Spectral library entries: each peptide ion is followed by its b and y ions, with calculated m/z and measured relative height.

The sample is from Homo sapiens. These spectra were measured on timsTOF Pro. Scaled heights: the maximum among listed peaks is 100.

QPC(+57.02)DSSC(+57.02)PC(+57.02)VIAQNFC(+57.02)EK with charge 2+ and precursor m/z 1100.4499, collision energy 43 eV
276.155; 32.9 [y2+]
436.186; 29.3 [y3+]
501.176; 20.0 [b4+]
583.254; 25.7 [y4+]
588.208; 42.8 [b5+]
675.240; 32.2 [b6+]
697.297; 59.3 [y5+]
825.356; 70.0 [y6+]
835.271; 25.0 [b7+]
896.393; 100.0 [y7+]
932.324; 8.6 [b8+]
1009.477; 16.4 [y8+]
1092.354; 45.7 [b9+]
1191.423; 7.9 [b10+]
1365.629; 40.0 [y11+]
1525.660; 24.3 [y12+]
1612.692; 33.6 [y13+]

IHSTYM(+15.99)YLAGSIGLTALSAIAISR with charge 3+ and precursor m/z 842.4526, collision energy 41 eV
338.182; 34.3 [b3+]
456.700; 100.0 [b7++]
513.242; 72.6 [b8++]
559.356; 78.1 [y5+]
630.393; 69.9 [y6+]
717.425; 17.8 [y7+]
749.329; 34.3 [b6+]
830.509; 60.3 [y8+]
901.547; 38.4 [y9+]
912.392; 64.4 [b7+]
1002.594; 35.6 [y10+]
1025.476; 32.9 [b8+]
1153.535; 13.7 [b10+]
1240.567; 76.7 [b11+]

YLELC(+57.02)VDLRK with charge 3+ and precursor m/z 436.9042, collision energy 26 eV
303.214; 45.8 [y2+]
395.716; 76.0 [y6++]
406.197; 57.3 [b3+]
416.298; 90.6 [y3+]
452.258; 75.0 [y7++]
516.779; 64.6 [y8++]
519.281; 74.0 [b4+]
531.325; 95.8 [y4+]
630.393; 100.0 [y5+]
790.424; 60.4 [y6+]
903.508; 10.4 [y7+]
1032.551; 50.0 [y8+]

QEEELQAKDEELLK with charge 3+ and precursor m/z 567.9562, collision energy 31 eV
258.108; 12.5 [b2+]
260.197; 20.3 [y2+]
373.281; 19.3 [y3+]
387.151; 20.3 [b3+]
437.748; 52.5 [y7++]
473.266; 23.4 [y8++]
502.324; 20.3 [y4+]
516.194; 17.3 [b4+]
536.251; 18.6 [b9++]
537.295; 13.6 [y9++]
593.838; 36.9 [y10++]
629.278; 15.3 [b5+]
631.366; 14.9 [y5+]
658.359; 21.7 [y11++]
665.294; 3.4 [b11++]
721.836; 13.6 [b12++]
722.880; 30.2 [y12++]
746.393; 100.0 [y6+]
757.336; 4.1 [b6+]
778.378; 11.9 [b13++]
828.373; 7.5 [b7+]
874.488; 16.3 [y7+]
945.525; 15.9 [y8+]
1073.584; 6.8 [y9+]

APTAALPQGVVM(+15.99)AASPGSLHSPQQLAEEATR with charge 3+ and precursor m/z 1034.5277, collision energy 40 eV
270.145; 43.2 [b3+]
341.182; 39.0 [b4+]
347.204; 28.0 [y3+]
412.219; 54.2 [b5+]
525.303; 100.0 [b6+]
683.839; 55.1 [y12++]
750.414; 55.1 [b8+]
789.410; 44.1 [y7+]
906.504; 37.3 [b10+]
1045.527; 39.8 [y9+]
1049.005; 56.8 [y20++]
1157.086; 32.2 [b24++]
1289.140; 39.8 [y25++]
1345.682; 18.6 [y26++]
1381.201; 44.9 [y27++]
1381.714; 9.3 [b15+]
1467.243; 33.1 [y29++]

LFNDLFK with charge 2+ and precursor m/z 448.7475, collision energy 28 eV
294.181; 61.8 [y2+]
407.265; 57.7 [y3+]
490.230; 79.2 [b4+]
522.292; 42.9 [y4+]
603.314; 19.5 [b5+]
636.335; 73.1 [y5+]
783.404; 100.0 [y6+]

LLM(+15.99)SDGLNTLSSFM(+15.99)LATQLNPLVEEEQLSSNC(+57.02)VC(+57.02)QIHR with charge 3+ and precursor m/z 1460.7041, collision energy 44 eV
633.291; 11.2 [b6+]
713.351; 23.5 [y5+]
746.375; 52.1 [b7+]
812.420; 28.6 [y6+]
860.418; 36.7 [b8+]
994.452; 12.2 [y16++]
1074.550; 44.9 [b10+]
1099.520; 67.3 [y18++]
1156.542; 25.5 [y19++]
1213.084; 41.8 [y20++]
1248.614; 100.0 [b12+]
1260.557; 40.8 [y10+]
1327.637; 51.0 [y22++]
1655.802; 25.5 [b15+]

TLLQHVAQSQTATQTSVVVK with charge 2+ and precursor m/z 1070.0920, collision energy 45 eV
345.250; 56.7 [y3+]
444.318; 27.8 [y4+]
531.350; 72.2 [y5+]
593.341; 100.0 [b5+]
632.398; 24.4 [y6+]
692.409; 58.9 [b6+]
763.446; 27.8 [b7+]
861.504; 36.7 [y8+]
891.505; 47.8 [b8+]
932.541; 50.0 [y9+]
978.537; 41.1 [b9+]
1033.589; 13.3 [y10+]
1207.643; 24.4 [b11+]
1507.786; 35.5 [b14+]

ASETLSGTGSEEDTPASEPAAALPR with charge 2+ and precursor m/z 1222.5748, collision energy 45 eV
385.256; 85.4 [y3+]
456.293; 100.0 [y4+]
589.283; 48.0 [b6+]
695.420; 70.7 [y7+]
747.352; 13.3 [b8+]
982.532; 76.0 [y10+]
1079.584; 72.0 [y11+]
1149.491; 33.3 [b12+]
1264.518; 34.7 [b13+]

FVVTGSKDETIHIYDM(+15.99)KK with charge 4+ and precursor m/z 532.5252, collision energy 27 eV
247.144; 100.0 [b2+]
275.208; 66.7 [y2+]
422.243; 74.2 [y3+]
447.260; 29.0 [b4+]
475.742; 63.4 [y7++]
537.270; 47.3 [y4+]
591.314; 93.6 [b6+]
647.329; 69.9 [y10++]
700.333; 58.1 [y5+]
704.842; 51.6 [y11++]
714.380; 57.0 [b13++]
768.890; 64.5 [y12++]
812.406; 48.4 [y13++]
813.417; 41.9 [y6+]
840.917; 61.3 [y14++]
891.441; 95.7 [y15++]
940.975; 63.4 [y16++]
950.476; 50.5 [y7+]

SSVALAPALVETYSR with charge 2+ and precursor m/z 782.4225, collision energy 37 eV
274.140; 52.9 [b3+]
345.177; 26.1 [b4+]
425.214; 22.2 [y3+]
458.261; 35.0 [b5+]
526.262; 23.7 [y4+]
529.298; 23.7 [b6+]
626.351; 16.3 [b7+]
655.305; 16.0 [y5+]
697.388; 16.3 [b8+]
754.373; 27.6 [y6+]
867.457; 17.5 [y7+]
938.494; 21.4 [y8+]
1035.547; 100.0 [y9+]
1038.583; 9.3 [b11+]
1106.584; 49.8 [y10+]
1219.668; 20.2 [y11+]
1290.705; 18.3 [y12+]